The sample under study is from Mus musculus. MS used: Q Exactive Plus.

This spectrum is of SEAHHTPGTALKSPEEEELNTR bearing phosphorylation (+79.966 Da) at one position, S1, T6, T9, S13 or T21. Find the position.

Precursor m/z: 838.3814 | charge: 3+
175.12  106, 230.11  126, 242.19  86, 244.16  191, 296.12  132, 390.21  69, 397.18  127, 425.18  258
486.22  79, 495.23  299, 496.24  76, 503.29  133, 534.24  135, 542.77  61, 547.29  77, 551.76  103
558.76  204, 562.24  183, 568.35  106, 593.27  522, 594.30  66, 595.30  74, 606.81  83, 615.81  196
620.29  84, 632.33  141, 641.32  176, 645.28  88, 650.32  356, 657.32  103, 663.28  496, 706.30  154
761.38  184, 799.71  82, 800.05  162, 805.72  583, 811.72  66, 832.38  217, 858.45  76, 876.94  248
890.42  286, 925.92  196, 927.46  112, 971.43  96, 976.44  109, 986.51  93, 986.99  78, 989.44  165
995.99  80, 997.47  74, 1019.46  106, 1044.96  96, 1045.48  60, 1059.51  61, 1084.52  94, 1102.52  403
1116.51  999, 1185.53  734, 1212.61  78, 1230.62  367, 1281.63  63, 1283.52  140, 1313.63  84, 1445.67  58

Looking at b10++ at 495.23, b11 at 1102.52 and b12 at 1230.62, the match is with S13, not with T9. Checked against b6 at 663.28, b11 at 1102.52 and b12 at 1230.62: S13 fits, no fit for T6. With the modification on S13 there is a fit to y9++ at 558.76, y7 at 890.42 and y9 at 1116.51; with it on T21 there is not. The modification sits at S13, so the peptide is SEAHHTPGTALKS[+79.9663]PEEEELNTR.

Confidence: very strong, 99%
Fragment assignments: y1 = 175.12, internal-GTA = 230.11, internal-LK = 242.19, y3 = 390.21, a4 = 397.18, b4 = 425.18, b10-H2O++ = 486.22, b10++ = 495.23, y4 = 503.29, a5 = 534.24, b11-H2O++ = 542.77, b11++ = 551.76, y9++ = 558.76, b5 = 562.24, internal-PGTALK = 568.35, y10-H3PO4++ = 593.27, b12-H2O++ = 606.81, b12++ = 615.81, y5 = 632.33, b6-H2O = 645.28, b13-H3PO4++ = 650.32, y11-H3PO4++ = 657.32, b6 = 663.28, y11++ = 706.30, y6 = 761.38, precursor-H3PO4+++ = 805.72, precursor-H2O+++ = 832.38, y16-H3PO4++ = 876.94, y7 = 890.42, y16++ = 925.92, y17-H3PO4++ = 927.46, b10-H2O = 971.43, y17++ = 976.44, b10 = 989.44, y18-H3PO4++ = 995.99, y8 = 1019.46, b11-H2O = 1084.52, b11 = 1102.52, y9 = 1116.51, y10-H3PO4 = 1185.53, b12-H2O = 1212.61, b12 = 1230.62, y10 = 1283.52, y11-H3PO4 = 1313.63